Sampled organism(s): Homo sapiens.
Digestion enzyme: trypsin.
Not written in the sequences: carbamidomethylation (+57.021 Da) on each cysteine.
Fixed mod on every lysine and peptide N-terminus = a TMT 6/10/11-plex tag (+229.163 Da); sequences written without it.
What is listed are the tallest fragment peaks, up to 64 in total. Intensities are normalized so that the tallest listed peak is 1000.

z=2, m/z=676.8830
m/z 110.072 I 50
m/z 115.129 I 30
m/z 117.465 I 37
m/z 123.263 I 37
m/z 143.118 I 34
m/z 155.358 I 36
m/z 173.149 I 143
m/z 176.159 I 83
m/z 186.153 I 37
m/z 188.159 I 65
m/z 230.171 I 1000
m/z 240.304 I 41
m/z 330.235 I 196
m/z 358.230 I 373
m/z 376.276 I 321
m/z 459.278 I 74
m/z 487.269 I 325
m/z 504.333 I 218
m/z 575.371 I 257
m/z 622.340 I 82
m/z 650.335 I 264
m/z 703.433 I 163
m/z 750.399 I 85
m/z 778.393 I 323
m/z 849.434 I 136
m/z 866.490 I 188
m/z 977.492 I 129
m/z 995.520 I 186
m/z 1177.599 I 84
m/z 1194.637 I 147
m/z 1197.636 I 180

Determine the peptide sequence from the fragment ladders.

Converting the precursor at m/z 676.8830 (2+) to neutral mass gives 1351.751 Da.

y series, reading in from the C-terminus, initial value water plus a proton (19.018):
y1 376.276: +357.258 = K(+229.16)
y2 504.333: +128.057 = Q
y3 575.371: +71.038 = A
y4 703.433: +128.062 = Q
y5 866.490: +163.057 = Y
y6 995.520: +129.030 = E
What remains between the final y ion and the whole peptide (MH+)? 357.24 = Q with the terminal +229.16

b ladder (N-terminus first), start = proton (1.007):
b1 358.230: +357.223 = Q with the terminal +229.16
b2 487.269: +129.039 = E
b3 650.335: +163.066 = Y
b4 778.393: +128.058 = Q
b5 849.434: +71.041 = A
b6 977.492: +128.058 = Q
The whole peptide (MH+ - H2O) lies 357.26 above the last b ion, matching K(+229.16)

So the match is QEYQAQK, and its mass works out to 1351.750 Da.

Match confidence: near certain, 99%
Peak assignments: whole tag (230.171) | a1 (330.235) | b1 (358.230) | y1 (376.276) | a2 (459.278) | b2 (487.269) | y2 (504.333) | y3 (575.371) | a3 (622.340) | b3 (650.335) | y4 (703.433) | a4 (750.399) | b4 (778.393) | b5 (849.434) | y5 (866.490) | b6 (977.492) | y6 (995.520)